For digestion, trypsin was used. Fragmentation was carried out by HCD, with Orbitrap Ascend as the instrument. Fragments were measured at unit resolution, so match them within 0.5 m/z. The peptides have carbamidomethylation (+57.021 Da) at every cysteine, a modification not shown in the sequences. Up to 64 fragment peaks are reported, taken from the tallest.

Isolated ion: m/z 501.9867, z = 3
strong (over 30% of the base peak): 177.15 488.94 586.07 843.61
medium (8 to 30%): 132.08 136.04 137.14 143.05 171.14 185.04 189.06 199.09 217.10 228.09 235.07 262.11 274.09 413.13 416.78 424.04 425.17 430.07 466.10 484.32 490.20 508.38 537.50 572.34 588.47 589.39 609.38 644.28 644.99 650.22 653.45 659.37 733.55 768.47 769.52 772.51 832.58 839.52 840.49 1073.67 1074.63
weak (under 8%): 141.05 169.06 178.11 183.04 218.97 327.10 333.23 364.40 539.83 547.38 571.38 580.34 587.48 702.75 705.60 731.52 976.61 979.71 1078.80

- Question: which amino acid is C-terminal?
  R (arginine).

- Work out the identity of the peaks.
  a2 (171.14), y1 (185.04), b2 (199.09), b3 (327.10), y4 (508.38), y9++ (539.83), b10++ (547.38), y10-H2O++ (580.34), y5 (609.38), y11++ (653.45), y7 (843.61), y8 (979.71), y9 (1078.80)

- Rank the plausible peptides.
  VVQVVK(+8.01)PHTPLIR(+10.01) - near certain

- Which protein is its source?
  Alpha-ketoglutarate dehydrogenase component 4 (KGD4, P82909), residues 12 to 24.